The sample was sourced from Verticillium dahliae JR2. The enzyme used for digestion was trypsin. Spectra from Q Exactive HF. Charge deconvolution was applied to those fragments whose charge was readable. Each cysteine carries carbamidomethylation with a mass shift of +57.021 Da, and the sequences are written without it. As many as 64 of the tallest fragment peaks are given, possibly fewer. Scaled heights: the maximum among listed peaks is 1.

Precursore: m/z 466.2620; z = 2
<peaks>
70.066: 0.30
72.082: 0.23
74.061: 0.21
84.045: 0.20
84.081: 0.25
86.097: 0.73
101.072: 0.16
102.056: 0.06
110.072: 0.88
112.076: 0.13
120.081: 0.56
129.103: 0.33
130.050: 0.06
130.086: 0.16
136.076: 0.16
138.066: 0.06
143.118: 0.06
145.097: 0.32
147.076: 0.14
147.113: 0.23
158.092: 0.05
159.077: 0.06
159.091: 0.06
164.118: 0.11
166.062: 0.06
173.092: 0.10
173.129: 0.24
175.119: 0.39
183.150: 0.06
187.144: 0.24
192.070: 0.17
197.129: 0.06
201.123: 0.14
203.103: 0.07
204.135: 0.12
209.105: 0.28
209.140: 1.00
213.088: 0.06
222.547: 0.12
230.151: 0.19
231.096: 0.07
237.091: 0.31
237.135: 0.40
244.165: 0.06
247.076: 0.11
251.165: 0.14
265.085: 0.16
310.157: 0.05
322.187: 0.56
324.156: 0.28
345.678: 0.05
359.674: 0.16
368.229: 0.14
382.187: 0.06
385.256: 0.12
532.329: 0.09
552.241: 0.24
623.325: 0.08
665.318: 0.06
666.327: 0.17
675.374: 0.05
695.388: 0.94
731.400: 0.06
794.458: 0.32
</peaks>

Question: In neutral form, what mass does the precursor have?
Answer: The expression (m/z − 1.00728) × 2 evaluates to 930.509 Da.

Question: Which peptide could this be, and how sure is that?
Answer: HVYFPLR - 0.99

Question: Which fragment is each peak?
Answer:
ion	m/z
immonium P	70.066
immonium V	72.082
immonium L/I	86.097
immonium H	110.072
immonium F	120.081
immonium Y	136.076
y1-NH3	158.092
y1	175.119
a2	209.140
b2	237.135
y3-NH3	368.229
b3-H2O	382.187
y3	385.256
y4	532.329
y5	695.388
y6	794.458